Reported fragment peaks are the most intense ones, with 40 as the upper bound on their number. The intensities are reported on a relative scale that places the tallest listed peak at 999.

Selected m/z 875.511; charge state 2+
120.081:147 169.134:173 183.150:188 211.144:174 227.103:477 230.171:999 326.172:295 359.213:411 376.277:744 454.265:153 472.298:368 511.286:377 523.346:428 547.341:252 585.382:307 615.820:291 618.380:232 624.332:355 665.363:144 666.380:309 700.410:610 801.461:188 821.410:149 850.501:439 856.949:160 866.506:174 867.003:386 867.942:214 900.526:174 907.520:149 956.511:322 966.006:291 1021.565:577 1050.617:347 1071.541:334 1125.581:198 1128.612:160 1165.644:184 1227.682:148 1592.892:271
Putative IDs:
1. (tmt)-ELLDTVNNVFK(tmt) | 0.99
Explained intensity: 51%
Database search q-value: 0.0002
Species: Rattus norvegicus
Order not fixed by the main ion series: none
What each peak is:
* 120.081 = imm F
* 230.171 = tag ion
* 359.213 = b1
* 376.277 = y1
* 472.298 = b2
* 523.346 = y2
* 585.382 = b3
* 700.410 = b4
* 801.461 = b5
* 850.501 = y5
* 866.506 = prec-H2O++
* 867.003 = prec-NH3++
* 900.526 = b6
* 1050.617 = y7
* 1128.612 = b8
* 1165.644 = y8
* 1227.682 = b9

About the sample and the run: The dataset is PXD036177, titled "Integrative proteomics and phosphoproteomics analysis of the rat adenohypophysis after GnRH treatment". Sample from Rattus norvegicus. The sample: material: adenohypophysis; multiplexed conditions: negative control and GnRH (gonadorelin) treated. Digest: trypsin. Spectra were acquired by HCD fragmentation; the instrument was Q Exactive HF.